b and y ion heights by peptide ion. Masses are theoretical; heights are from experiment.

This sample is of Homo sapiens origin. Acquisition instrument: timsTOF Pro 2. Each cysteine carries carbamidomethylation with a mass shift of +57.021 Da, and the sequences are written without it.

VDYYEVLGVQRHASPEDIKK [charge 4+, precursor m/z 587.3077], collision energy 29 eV
mz 985.029 abund 999 "y17++"
mz 809.405 abund 884 "b14++"
mz 704.389 abund 851 "y12++"
mz 729.414 abund 803 "y6+"
mz 670.272 abund 729 "b5+"
mz 732.900 abund 716 "y13++"
mz 789.442 abund 641 "y14++"
mz 816.446 abund 621 "y7+"
mz 378.166 abund 574 "b3+"
mz 903.497 abund 560 "y16++"
mz 887.483 abund 513 "y8+"
mz 654.855 abund 506 "y11++"
mz 769.340 abund 486 "b6+"
mz 541.229 abund 459 "b4+"
mz 632.361 abund 459 "y5+"
mz 503.319 abund 364 "y4+"
mz 1180.643 abund 304 "y10+"
mz 388.292 abund 270 "y3+"
mz 275.208 abund 257 "y2+"
mz 838.976 abund 67 "y15++"

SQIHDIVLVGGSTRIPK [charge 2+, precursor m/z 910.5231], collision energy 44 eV
mz 581.268 abund 999 "b5+"
mz 815.473 abund 762 "y8+"
mz 1005.573 abund 540 "b9+"
mz 906.504 abund 445 "b8+"
mz 1027.626 abund 398 "y10+"
mz 694.352 abund 388 "b6+"
mz 216.098 abund 320 "b2+"
mz 758.452 abund 318 "y7+"
mz 793.420 abund 283 "b7+"
mz 244.166 abund 281 "y2+"
mz 466.241 abund 269 "b4+"
mz 614.398 abund 269 "y5+"
mz 1062.594 abund 247 "b10+"
mz 1126.694 abund 222 "y11+"
mz 701.430 abund 220 "y6+"
mz 1463.797 abund 217 "b14+"
mz 1354.805 abund 215 "y13+"
mz 914.542 abund 205 "y9+"
mz 329.182 abund 195 "b3+"
mz 1239.778 abund 171 "y12+"
mz 1119.616 abund 164 "b11+"
mz 513.351 abund 154 "y4+"
mz 1307.695 abund 137 "b13+"
mz 1576.881 abund 93 "b15+"
mz 1491.864 abund 27 "y14+"

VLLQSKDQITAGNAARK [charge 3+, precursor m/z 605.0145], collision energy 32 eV
mz 800.942 abund 999 "y15++"
mz 788.437 abund 824 "y8+"
mz 616.353 abund 597 "y6+"
mz 680.371 abund 593 "y13++"
mz 744.400 abund 572 "y14++"
mz 394.722 abund 330 "y8++"
mz 572.807 abund 264 "y11++"
mz 857.484 abund 260 "y16++"
mz 344.198 abund 223 "y7++"
mz 912.515 abund 212 "b8+"
mz 456.761 abund 186 "b8++"
mz 326.244 abund 179 "b3+"
mz 213.160 abund 177 "b2+"
mz 784.456 abund 149 "b7+"
mz 308.680 abund 129 "y6++"
mz 1029.580 abund 126 "y10+"
mz 833.965 abund 123 "b16++"
mz 559.331 abund 115 "y5+"
mz 636.855 abund 112 "y12++"
mz 1144.607 abund 108 "y11+"
mz 515.294 abund 105 "y10++"
mz 303.214 abund 100 "y2+"
mz 599.346 abund 97 "b11++"
mz 627.856 abund 91 "b12++"
mz 563.827 abund 88 "b10++"
mz 445.288 abund 84 "y4+"
mz 374.251 abund 83 "y3+"
mz 901.521 abund 81 "y9+"
mz 1025.599 abund 73 "b9+"
mz 451.264 abund 65 "y9++"
mz 687.390 abund 62 "y7+"
mz 541.334 abund 58 "b5+"
mz 1197.684 abund 58 "b11+"
mz 513.303 abund 52 "b9++"
mz 669.429 abund 45 "b6+"
mz 1126.647 abund 31 "b10+"
mz 454.302 abund 25 "b4+"
mz 1254.705 abund 20 "b12+"
mz 1272.702 abund 19 "y12+"
mz 1359.734 abund 15 "y13+"

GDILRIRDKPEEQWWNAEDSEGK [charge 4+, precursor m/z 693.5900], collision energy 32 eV
mz 849.358 abund 999 "y8+"
mz 735.316 abund 617 "y7+"
mz 535.236 abund 531 "y5+"
mz 868.958 abund 531 "b14++"
mz 775.918 abund 468 "b13++"
mz 647.367 abund 388 "b11++"
mz 711.889 abund 369 "b12++"
mz 470.272 abund 353 "b8++"
mz 1019.019 abund 337 "b16++"
mz 611.262 abund 313 "y10++"
mz 961.997 abund 292 "b15++"
mz 420.209 abund 287 "y4+"
mz 1035.438 abund 242 "y9+"
mz 518.223 abund 199 "y9++"
mz 555.325 abund 197 "b5+"
mz 939.537 abund 170 "b8+"
mz 804.334 abund 141 "y13++"
mz 664.278 abund 125 "y6+"
mz 368.161 abund 96 "y7++"
mz 1221.517 abund 85 "y10+"
mz 1293.727 abund 53 "b11+"

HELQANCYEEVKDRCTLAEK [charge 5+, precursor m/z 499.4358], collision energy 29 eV
mz 739.369 abund 999 "y12++"
mz 380.193 abund 636 "b3+"
mz 496.745 abund 450 "y8++"
mz 560.793 abund 387 "y9++"
mz 610.327 abund 378 "y10++"
mz 267.109 abund 342 "b2+"
mz 957.938 abund 336 "y15++"
mz 820.901 abund 330 "y13++"
mz 674.848 abund 327 "y11++"
mz 439.232 abund 294 "y7++"
mz 508.251 abund 285 "b4+"
mz 1120.578 abund 276 "y9+"
mz 877.456 abund 264 "y7+"
mz 579.289 abund 258 "b5+"
mz 561.324 abund 243 "y5+"
mz 693.331 abund 237 "b6+"
mz 721.355 abund 231 "y6+"
mz 347.193 abund 222 "y3+"
mz 460.277 abund 219 "y4+"
mz 992.483 abund 186 "y8+"
mz 1348.689 abund 87 "y11+"

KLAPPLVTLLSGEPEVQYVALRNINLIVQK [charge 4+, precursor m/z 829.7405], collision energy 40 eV
mz 933.613 abund 999 "b9+"
mz 467.310 abund 669 "b9++"
mz 836.499 abund 642 "y14++"
mz 773.448 abund 638 "b15++"
mz 1092.113 abund 638 "y19++"
mz 999.081 abund 612 "y17++"
mz 1135.629 abund 599 "y20++"
mz 1192.171 abund 572 "y21++"
mz 487.324 abund 568 "y4+"
mz 605.885 abund 563 "y10++"
mz 820.529 abund 555 "b8+"
mz 313.223 abund 541 "b3+"
mz 374.240 abund 506 "y3+"
mz 1018.077 abund 480 "b19++"
mz 1063.602 abund 475 "y18++"
mz 549.343 abund 467 "y9++"
mz 660.400 abund 449 "b13++"
mz 886.033 abund 436 "y15++"
mz 567.368 abund 431 "b11++"
mz 690.938 abund 414 "y12++"
mz 410.768 abund 409 "b8++"
mz 1190.751 abund 387 "b12+"
mz 719.481 abund 343 "b7+"
mz 523.852 abund 295 "b10++"
mz 1358.773 abund 290 "b25++"
mz 714.451 abund 269 "y6+"
mz 507.329 abund 264 "b5+"
mz 1319.793 abund 260 "b13+"
mz 1545.889 abund 207 "b15+"
mz 941.578 abund 154 "y8+"
mz 772.470 abund 53 "y13++"
mz 1046.697 abund 53 "b10+"
mz 620.413 abund 44 "b6+"

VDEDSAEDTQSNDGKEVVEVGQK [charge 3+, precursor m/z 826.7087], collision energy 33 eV
mz 1067.990 abund 999 "y20++"
mz 617.241 abund 960 "b6+"
mz 1010.477 abund 938 "y19++"
mz 1301.670 abund 891 "y12+"
mz 546.204 abund 845 "b5+"
mz 809.408 abund 645 "y15++"
mz 758.884 abund 622 "y14++"
mz 866.921 abund 599 "y16++"
mz 966.961 abund 553 "y18++"
mz 1132.512 abund 553 "y21++"
mz 931.442 abund 461 "y17++"
mz 459.172 abund 415 "b4+"
mz 746.284 abund 361 "b7+"